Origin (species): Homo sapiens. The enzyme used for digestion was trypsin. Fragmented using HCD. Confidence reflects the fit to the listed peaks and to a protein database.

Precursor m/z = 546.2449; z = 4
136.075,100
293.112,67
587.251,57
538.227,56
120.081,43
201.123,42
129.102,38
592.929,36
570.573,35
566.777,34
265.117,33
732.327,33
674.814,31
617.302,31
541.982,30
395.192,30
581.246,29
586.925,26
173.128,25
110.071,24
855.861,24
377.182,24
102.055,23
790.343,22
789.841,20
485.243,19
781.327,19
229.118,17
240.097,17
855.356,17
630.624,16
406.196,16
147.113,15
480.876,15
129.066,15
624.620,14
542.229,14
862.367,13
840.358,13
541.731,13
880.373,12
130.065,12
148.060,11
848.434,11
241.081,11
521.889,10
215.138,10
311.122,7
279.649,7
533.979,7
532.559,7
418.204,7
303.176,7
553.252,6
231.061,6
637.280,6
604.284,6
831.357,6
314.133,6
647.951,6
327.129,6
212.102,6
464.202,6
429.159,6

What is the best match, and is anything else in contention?
1. YELPTDDDTYEEHRRDK | 99%

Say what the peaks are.
  147.113 y1
  485.243 y7(2+)
  566.777 y8(2+)
  617.302 y9(2+)
  674.814 y10(2+)
  732.327 y11(2+)
  789.841 y12(2+)
  840.358 y13(2+)
  592.929 y14(3+)
  630.624 y15(3+)
  293.112 b2
  406.196 b3
  129.102 y1-H2O
  781.327 y12-NH3(2+)
  831.357 y13-H2O(2+)
  880.373 y14-NH3(2+)
  265.117 a2
  231.061 int DD
  314.133 int PTD
  429.159 int PTDD
  102.055 imm E
  110.071 imm H
  136.075 imm Y
  790.343 y12(2+) iso1

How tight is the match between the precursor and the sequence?
Calculated m/z 546.2475 implies an error of -4.8 ppm.

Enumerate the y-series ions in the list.
y1, y7, y8, y9, y10, y11, y12, y13, y14 and y15.